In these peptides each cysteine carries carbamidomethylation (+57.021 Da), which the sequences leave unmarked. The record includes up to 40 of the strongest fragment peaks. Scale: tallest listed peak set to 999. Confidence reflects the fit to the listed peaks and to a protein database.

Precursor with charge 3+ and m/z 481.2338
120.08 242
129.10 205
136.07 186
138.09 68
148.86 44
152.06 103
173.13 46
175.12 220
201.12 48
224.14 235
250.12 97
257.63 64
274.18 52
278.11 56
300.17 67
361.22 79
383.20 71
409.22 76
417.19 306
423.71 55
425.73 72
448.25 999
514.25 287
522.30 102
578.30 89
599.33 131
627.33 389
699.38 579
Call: MREPLSS(+79.97)ISSVR
Est. probability: 65%
Alternative assignments: MREPLS(+79.97)SISSVR (confidence 30%)
Protein match: Sphingosine 1-phosphate receptor 4 (S1PR4, O95977); Taxon: Homo sapiens
Fragment matches for the first candidate:
  173.13 LS-CO internal
  175.12 y1
  201.12 LS internal
  257.63 b4^2+
  274.18 y2
  361.22 y3
  383.20 REP internal
  417.19 b3
  448.25 y4
  514.25 b4
  599.33 a5
  627.33 b5

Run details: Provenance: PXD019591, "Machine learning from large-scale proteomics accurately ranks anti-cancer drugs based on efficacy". The analysed material came from Homo sapiens. The sample: material: cancer cell line. The enzyme used for digestion was trypsin. Acquisition was done on Q Exactive Plus.